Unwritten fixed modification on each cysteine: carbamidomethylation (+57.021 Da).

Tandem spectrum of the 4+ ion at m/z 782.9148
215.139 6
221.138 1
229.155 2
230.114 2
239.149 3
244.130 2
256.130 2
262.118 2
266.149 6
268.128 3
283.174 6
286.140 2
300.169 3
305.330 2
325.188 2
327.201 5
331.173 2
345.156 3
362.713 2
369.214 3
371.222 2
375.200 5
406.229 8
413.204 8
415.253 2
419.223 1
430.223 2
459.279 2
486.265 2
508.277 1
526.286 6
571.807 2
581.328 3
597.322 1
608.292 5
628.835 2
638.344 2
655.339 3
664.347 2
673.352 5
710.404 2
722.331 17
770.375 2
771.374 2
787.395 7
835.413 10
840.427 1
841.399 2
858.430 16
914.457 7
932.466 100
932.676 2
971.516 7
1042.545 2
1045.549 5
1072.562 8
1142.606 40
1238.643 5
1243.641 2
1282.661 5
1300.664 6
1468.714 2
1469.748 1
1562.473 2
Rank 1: ALPSVELFNALTTTALWGTPLPLNSDGTTK (confidence 0.90)
Modified residues: none; Elemental formula: C142H226N34O45; Theoretical neutral mass: 3127.6441 Da; Mass error: -4.5 ppm; Matched intensity: 71%; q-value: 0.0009; Protein: Malate dehydrogenase (BJF96_g5212, A0A366NI16); Position in protein: 96-125; Organism: Verticillium dahliae; Measured neutral mass: 3127.630 Da; Order taken from the database: A1-S4, V5-E6, F8-N9, L11-W17, S25-D26, G27-K30
Assignments:
215.139 6 internal LT
221.138 1 unknown
229.155 2 unknown
230.114 2 unknown
239.149 3 unknown
244.130 2 unknown
256.130 2 internal GTP
262.118 2 internal FN
266.149 6 unknown
268.128 3 unknown
283.174 6 unknown
286.140 2 unknown
300.169 3 internal LW
305.330 2 unknown
325.188 2 internal PLN
327.201 5 unknown
331.173 2 unknown
345.156 3 internal WGT
362.713 2 unknown
369.214 3 b4
371.222 2 unknown
375.200 5 internal LFN
406.229 8 y4
413.204 8 internal PSVE
415.253 2 unknown
419.223 1 unknown
430.223 2 unknown
459.279 2 unknown
486.265 2 unknown
508.277 1 unknown
526.286 6 internal PSVEL
571.807 2 y11²⁺
581.328 3 unknown
597.322 1 b6
608.292 5 y6
628.835 2 unknown
638.344 2 unknown
655.339 3 unknown
664.347 2 unknown
673.352 5 internal PSVELF
710.404 2 b7
722.331 17 y7
770.375 2 unknown
771.374 2 unknown
787.395 7 unknown
835.413 10 y8
840.427 1 unknown
841.399 2 unknown
858.430 16 unknown
914.457 7 y9-H2O
932.466 100 y9
932.676 2 unknown
971.516 7 b9
1042.545 2 b10
1045.549 5 y10
1072.562 8 unknown
1142.606 40 y11
1238.643 5 unknown
1243.641 2 y12
1282.661 5 y13-H2O
1300.664 6 y13
1468.714 2 y14-H2O
1469.748 1 y14-NH3
1562.473 2 unknown

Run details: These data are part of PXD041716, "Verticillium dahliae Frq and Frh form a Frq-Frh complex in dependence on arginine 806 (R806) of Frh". Organism of origin: Verticillium dahliae JR2. For digestion, trypsin was used. Acquisition was done on Q Exactive HF. These are deconvoluted peaks, so an ion of higher charge, the precursor included, can appear at its 1+ m/z.